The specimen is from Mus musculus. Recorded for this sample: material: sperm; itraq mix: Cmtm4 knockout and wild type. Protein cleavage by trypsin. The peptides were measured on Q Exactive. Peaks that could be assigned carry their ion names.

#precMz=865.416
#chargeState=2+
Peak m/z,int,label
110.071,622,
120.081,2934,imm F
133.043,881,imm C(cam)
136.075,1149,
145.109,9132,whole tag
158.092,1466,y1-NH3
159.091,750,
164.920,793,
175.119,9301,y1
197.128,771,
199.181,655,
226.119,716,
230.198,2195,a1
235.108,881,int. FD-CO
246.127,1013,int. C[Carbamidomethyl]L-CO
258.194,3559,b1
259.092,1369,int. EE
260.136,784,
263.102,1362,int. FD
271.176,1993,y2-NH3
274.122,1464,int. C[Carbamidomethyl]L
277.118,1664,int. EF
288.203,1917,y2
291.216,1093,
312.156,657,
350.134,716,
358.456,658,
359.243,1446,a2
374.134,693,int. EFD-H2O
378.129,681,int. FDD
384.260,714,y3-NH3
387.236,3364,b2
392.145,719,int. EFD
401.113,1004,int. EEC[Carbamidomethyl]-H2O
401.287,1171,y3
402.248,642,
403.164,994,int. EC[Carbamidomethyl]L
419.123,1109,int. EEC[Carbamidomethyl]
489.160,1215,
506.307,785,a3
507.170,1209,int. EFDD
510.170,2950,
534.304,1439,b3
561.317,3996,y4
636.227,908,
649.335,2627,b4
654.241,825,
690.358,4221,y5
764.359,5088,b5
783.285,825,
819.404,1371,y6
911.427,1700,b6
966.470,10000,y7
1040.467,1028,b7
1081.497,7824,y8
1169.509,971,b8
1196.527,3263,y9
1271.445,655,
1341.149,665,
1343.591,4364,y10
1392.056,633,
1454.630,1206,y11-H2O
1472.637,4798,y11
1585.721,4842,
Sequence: [iTRAQ4plex]-IEFDDFEEC[Carbamidomethyl]LLR, 0.99
Formula: C74[13C]3H116N17[15N]O25S; Backbone bonds with an ion: 11 of 11; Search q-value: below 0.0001; From protein: NADH dehydrogenase [ubiquinone] iron-sulfur protein 5 (Ndufs5, Q99LY9); Organism: Mus musculus; Precursor neutral mass: 1728.817 Da; Residues whose order the peaks leave open: none